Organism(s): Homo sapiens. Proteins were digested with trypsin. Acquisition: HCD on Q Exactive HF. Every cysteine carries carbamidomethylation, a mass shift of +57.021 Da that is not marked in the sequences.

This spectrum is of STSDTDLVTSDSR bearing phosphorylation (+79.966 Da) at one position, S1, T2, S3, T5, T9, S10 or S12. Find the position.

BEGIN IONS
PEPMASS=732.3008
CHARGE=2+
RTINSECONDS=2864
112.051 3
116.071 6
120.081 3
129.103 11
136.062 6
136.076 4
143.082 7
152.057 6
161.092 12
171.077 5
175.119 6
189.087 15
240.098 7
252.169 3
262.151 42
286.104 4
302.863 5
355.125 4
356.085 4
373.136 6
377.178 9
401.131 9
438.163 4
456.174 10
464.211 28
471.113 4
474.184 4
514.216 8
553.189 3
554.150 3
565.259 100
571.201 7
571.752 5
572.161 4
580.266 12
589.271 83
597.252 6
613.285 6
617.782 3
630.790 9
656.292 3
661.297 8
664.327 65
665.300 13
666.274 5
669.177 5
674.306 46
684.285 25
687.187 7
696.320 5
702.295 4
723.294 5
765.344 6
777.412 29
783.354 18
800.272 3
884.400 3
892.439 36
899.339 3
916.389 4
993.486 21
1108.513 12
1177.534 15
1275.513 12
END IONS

The residue carrying it is S3: STS[Phospho]DTDLVTSDSR. With the modification on S3 there is a fit to b2 at 189.087 and y11 at 1275.513; with it on T2 there is not. The modification must be on S3, not on S1, to fit b2 at 189.087 and y11 at 1275.513. The site that agrees with b4 at 471.113, y9 at 993.486 and y10 at 1108.513 is S3 and not T5.

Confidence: 99%
Ions assigned:
* 565.259 = y5
* 589.271 = y11-H3PO4(2+)
* 664.327 = y6
* 262.151 = y2
* 892.439 = y8
* 777.412 = y7
* 464.211 = y4
* 993.486 = y9
* 189.087 = b2
* 1177.534 = y11-H3PO4
* 1275.513 = y11
* 1108.513 = y10
* 161.092 = a2
* 377.178 = y3
* 687.187 = b6
* 373.136 = b4-H3PO4
* 175.119 = y1
* 723.294 = prec-H2O(2+)
* 669.177 = b6-H2O
* 171.077 = b2-H2O
* 572.161 = b5
* 471.113 = b4
* 702.295 = b7-H3PO4
* 356.085 = b3
* 474.184 = b5-H3PO4
* 899.339 = b8
* 554.150 = b5-H2O
* 800.272 = b7